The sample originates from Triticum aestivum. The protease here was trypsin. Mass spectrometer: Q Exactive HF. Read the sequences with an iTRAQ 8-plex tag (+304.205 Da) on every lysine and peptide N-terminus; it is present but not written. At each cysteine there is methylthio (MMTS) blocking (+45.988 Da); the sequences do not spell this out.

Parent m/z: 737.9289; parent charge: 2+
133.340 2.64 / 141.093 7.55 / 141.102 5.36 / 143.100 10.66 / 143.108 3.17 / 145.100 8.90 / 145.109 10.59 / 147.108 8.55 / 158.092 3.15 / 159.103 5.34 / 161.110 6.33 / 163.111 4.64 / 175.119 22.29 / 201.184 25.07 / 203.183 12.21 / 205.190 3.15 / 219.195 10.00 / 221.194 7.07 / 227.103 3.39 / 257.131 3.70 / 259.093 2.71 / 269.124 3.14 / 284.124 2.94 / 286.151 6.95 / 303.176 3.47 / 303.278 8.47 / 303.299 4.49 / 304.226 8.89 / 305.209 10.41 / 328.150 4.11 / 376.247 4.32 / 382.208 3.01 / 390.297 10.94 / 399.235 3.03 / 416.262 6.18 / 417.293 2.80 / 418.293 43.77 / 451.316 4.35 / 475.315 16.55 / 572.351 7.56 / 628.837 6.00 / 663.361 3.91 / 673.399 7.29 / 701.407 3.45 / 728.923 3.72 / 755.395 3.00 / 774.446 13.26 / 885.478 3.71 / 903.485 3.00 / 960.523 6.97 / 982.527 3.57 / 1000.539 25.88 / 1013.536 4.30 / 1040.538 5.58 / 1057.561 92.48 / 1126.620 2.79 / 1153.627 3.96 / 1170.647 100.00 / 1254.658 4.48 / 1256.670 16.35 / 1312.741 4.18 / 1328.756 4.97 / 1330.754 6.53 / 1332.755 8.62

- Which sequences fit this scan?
  LGPETTGVIQR
Conf.: very high, 99%

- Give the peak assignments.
  y10: 1057.561
b1: 418.293
y9: 1000.539
y1: 175.119
b2: 475.315
y7: 774.446
a1: 390.297
whole tag: 305.209
y5: 572.351
y6: 673.399
b7: 960.523
y2-17: 286.151
y3: 416.262
y10-17: 1040.538
internal PET: 328.150
prec-18^2: 728.923
y8-18: 885.478
y9-18: 982.527
y2: 303.176
b4: 701.407
internal PE: 227.103
y1-17: 158.092
y3-17: 399.235
y8: 903.485
internal GPE: 284.124

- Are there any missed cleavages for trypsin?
  No, none.

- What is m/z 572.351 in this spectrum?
  Peak m/z 572.351 -> y5: the last 5 residues (GVIQR), charge 1+.

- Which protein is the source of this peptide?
  Glutamine synthetase (CFC21_019454, A0A9R1E6Q3), residues 48 to 58; number of other genes with the same peptide: 4.

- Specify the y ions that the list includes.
  y1, y2, y3, y5, y6, y7, y8, y9 and y10.